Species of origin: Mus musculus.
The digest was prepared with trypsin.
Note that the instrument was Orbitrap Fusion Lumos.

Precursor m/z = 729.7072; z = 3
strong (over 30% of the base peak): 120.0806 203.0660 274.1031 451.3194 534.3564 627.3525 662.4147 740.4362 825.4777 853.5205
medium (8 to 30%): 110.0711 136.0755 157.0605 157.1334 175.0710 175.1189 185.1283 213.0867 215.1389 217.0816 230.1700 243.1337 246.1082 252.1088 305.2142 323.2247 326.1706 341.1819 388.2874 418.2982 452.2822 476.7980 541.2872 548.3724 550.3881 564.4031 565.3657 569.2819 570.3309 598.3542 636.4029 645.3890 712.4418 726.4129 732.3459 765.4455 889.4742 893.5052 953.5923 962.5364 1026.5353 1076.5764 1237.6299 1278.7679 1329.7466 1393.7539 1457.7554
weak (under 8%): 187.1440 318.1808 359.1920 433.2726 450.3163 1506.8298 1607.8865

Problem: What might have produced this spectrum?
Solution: {"SDALETLGFLNHYQM[Oxidation]K[TMTpro]": 0.99}

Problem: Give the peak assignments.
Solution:
mz,ion
451.3194,y1
274.1031,b3
203.0660,b2
825.4777,y4-64
662.4147,y3-64
534.3564,y2-64
120.0806,immonium F
110.0711,immonium H
962.5364,y5-64
305.2142,whole tag
889.4742,y4
136.0755,immonium Y
1393.7539,y9-64
1026.5353,y5
175.0710,a2
1457.7554,y9
726.4129,y3
1076.5764,y6-64
246.1082,a3
598.3542,y2
1506.8298,y10-64
1607.8865,y11-64
318.1808,internal LGF

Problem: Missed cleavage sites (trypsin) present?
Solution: None present.